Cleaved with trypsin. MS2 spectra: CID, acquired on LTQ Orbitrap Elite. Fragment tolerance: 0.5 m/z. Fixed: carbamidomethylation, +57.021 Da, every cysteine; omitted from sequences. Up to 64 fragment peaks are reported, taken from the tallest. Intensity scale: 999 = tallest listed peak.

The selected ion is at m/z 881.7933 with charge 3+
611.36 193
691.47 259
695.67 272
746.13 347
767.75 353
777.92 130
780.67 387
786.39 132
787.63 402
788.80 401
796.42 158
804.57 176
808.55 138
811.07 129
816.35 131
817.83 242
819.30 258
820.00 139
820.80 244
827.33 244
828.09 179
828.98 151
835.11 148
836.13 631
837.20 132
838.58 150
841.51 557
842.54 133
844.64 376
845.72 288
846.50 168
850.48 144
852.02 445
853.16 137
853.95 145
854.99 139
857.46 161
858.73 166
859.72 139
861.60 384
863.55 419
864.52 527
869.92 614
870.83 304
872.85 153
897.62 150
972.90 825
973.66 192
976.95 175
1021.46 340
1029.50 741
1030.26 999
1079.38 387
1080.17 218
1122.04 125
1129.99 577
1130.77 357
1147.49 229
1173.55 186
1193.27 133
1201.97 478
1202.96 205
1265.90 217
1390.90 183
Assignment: IGAGSTVNWPTGLGGKGNDGIAAFVQR (confidence 0.99)
Modifications: none
Molecular formula: C116H183N35O36
Bonds covered: 14 of 26
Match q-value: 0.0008
Observed mass: 2642.358 Da
Fragment matches:
611.36 193 unknown
691.47 259 y(6)
695.67 272 y(14)^2
746.13 347 unknown
767.75 353 unknown
777.92 130 unknown
780.67 387 y(16)^2
786.39 132 y(7)-H2O
787.63 402 unknown
788.80 401 unknown
796.42 158 unknown
804.57 176 y(7)
808.55 138 unknown
811.07 129 unknown
816.35 131 unknown
817.83 242 unknown
819.30 258 unknown
820.00 139 unknown
820.80 244 unknown
827.33 244 unknown
828.09 179 unknown
828.98 151 unknown
835.11 148 unknown
836.13 631 unknown
837.20 132 unknown
838.58 150 unknown
841.51 557 unknown
842.54 133 unknown
844.64 376 unknown
845.72 288 unknown
846.50 168 unknown
850.48 144 unknown
852.02 445 unknown
853.16 137 unknown
853.95 145 unknown
854.99 139 unknown
857.46 161 unknown
858.73 166 unknown
859.72 139 unknown
861.60 384 y(8)
863.55 419 unknown
864.52 527 unknown
869.92 614 unknown
870.83 304 unknown
872.85 153 unknown
897.62 150 unknown
972.90 825 y(19)^2
973.66 192 unknown
976.95 175 b(21)^2
1021.46 340 unknown
1029.50 741 y(20)^2
1030.26 999 unknown
1079.38 387 y(21)^2
1080.17 218 unknown
1122.04 125 b(24)^2
1129.99 577 y(22)^2
1130.77 357 unknown
1147.49 229 y(11)
1173.55 186 y(23)^2
1193.27 133 unknown
1201.97 478 y(24)^2
1202.96 205 unknown
1265.90 217 y(26)^2
1390.90 183 unknown